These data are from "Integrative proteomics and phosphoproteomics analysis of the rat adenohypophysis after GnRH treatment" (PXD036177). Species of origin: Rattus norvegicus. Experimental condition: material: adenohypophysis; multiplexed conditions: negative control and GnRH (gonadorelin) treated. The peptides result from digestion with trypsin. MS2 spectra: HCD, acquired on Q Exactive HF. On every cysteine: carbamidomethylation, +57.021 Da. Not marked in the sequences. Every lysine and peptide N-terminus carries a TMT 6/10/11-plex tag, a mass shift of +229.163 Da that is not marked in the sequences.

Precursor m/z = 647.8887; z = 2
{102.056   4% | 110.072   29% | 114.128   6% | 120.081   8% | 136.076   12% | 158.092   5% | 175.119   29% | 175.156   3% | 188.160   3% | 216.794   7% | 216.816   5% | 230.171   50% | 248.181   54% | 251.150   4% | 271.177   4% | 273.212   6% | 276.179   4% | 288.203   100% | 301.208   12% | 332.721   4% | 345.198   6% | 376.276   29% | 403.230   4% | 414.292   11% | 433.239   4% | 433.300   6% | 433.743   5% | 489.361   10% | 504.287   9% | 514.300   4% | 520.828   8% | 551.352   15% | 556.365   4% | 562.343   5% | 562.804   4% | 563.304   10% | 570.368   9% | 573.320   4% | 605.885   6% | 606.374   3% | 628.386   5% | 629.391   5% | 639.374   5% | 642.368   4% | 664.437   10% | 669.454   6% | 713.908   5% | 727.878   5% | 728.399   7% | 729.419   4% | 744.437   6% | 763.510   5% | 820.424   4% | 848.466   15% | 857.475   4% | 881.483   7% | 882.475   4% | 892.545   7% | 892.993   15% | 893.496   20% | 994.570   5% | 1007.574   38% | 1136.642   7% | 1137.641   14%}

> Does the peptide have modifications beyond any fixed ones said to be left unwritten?
The answer is no.

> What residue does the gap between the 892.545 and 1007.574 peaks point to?
Gap of 115.029 observed, consistent with residue mass 115.027 for aspartate (D).

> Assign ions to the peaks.
175.119 [y1]; 288.203 [y2]; 403.230 [y3]; 881.483 [y7]; 994.570 [y8]; 301.208 [b1]; 414.292 [b2]; 551.352 [b3]; 664.437 [b4]; 332.721 [b4(2+)]; 763.510 [b5]; 892.545 [b6]; 1007.574 [b7]; 504.287 [b7(2+)]; 158.092 [y1-NH3]; 271.177 [y2-NH3]; 273.212 [a1]; 639.374 [prec-NH3(2+)]; 251.150 [internal LH]; 102.056 [imm E]; 110.072 [imm H]; 230.171 [intact tag]

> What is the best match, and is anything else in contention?
ALHLVEDLR, 99%

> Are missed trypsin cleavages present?
None present.